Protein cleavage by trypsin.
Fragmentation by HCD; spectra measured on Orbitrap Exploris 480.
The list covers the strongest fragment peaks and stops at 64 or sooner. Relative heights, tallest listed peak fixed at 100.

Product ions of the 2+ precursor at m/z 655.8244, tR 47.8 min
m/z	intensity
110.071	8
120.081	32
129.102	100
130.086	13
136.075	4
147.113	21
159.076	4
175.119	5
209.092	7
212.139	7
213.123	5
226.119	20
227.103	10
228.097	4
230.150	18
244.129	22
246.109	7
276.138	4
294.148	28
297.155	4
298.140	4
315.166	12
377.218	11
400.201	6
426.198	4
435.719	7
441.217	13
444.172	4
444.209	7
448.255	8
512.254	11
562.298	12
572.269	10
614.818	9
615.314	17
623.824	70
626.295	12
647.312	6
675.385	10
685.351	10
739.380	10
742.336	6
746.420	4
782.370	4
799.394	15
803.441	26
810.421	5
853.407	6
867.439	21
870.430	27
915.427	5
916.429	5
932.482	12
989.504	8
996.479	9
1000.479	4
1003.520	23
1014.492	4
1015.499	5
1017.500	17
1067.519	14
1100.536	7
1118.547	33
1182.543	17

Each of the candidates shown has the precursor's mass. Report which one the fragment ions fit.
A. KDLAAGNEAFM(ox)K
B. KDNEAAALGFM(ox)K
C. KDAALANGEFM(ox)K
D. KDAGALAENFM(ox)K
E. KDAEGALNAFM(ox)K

Answer: E

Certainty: firm, 99%
Marked peaks:
y1	147.113
y2	294.148
y3	441.217
y4	512.254
y5	626.295
y6	739.380
y7	810.421
y8	867.439
y9	996.479
y10	1067.519
y11	1182.543
b2	244.129
b3	315.166
b4	444.209
b6	572.269
b7	685.351
b8	799.394
b8 2+	400.201
b9	870.430
b9 2+	435.719
b10	1017.500
y1-H2O	129.102
y1-NH3	130.086
y2-CH4SO	230.150
y2-H2O	276.138
y3-CH4SO	377.218
y4-CH4SO	448.255
y5-CH4SO	562.298
y6-CH4SO	675.385
y7-CH4SO	746.420
y8-CH4SO	803.441
y9-CH4SO	932.482
y10-CH4SO	1003.520
y11-CH4SO	1118.547
b2-H2O	226.119
b2-NH3	227.103
b3-H2O	297.155
b3-NH3	298.140
b4-H2O	426.198
b8-NH3	782.370
b9-NH3	853.407
b10-NH3	1000.479
b11-CH4SO	1100.536
a10	989.504
precursor-CH4SO 2+	623.824
precursor-NH3 2+	647.312
imm. F	120.081